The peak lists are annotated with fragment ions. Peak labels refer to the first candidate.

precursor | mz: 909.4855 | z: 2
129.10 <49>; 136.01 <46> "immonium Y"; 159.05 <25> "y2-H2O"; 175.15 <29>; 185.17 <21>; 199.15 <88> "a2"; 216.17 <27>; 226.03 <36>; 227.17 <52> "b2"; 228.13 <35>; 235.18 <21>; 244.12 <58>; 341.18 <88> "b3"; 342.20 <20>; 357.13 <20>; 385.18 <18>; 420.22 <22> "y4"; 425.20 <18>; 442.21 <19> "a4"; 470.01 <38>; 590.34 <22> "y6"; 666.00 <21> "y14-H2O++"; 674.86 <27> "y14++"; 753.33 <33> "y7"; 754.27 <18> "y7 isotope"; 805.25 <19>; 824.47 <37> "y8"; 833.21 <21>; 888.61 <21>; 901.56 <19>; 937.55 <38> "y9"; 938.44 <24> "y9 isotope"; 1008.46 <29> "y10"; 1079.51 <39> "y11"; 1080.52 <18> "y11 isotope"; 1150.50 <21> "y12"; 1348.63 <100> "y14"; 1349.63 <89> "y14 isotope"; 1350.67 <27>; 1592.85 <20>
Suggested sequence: IINEPTAAALAYGLDKGT [high]
Share of listed intensity explained: 62%
Backbone bonds with an ion: 11 of 17
Measured neutral mass: 1816.956 Da
Residues whose order the peaks leave open: P5-T6, G13-L14, D15-T18

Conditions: The digesting enzyme was trypsin. How were the spectra acquired? On Orbitrap Fusion, using HCD. Low-resolution MS/MS; allow 0.5 m/z on fragment masses.